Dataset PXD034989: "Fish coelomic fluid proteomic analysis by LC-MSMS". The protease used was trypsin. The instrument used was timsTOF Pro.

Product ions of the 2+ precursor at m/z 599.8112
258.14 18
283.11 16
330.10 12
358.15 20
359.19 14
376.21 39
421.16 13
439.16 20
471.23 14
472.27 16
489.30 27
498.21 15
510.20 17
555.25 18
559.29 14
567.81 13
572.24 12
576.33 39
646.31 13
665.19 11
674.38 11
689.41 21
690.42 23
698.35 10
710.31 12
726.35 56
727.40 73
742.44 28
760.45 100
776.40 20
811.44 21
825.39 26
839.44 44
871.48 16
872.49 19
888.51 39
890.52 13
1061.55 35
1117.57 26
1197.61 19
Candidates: {"M[+15.9949]YQALSLTQK": "very high, 99%"}
PTMs: oxidation on M1 | Formula: C52H87N13O17S | Cleavages seen: 6 of 9 | Protein: Angiotensinogen (LOC113112682, A0A6P6QPI0) | Residues: 95-104
Annotation: 258.14 = y2-NH3, 283.11 = a2, 359.19 = y3-NH3, 376.21 = y3, 421.16 = b3-H2O, 439.16 = b3, 472.27 = y4-NH3, 489.30 = y4, 510.20 = b4, 576.33 = y5, 646.31 = b6-CH4SO, 689.41 = y6, 710.31 = b6, 742.44 = y7-H2O, 760.45 = y7, 871.48 = y8-NH3, 888.51 = y8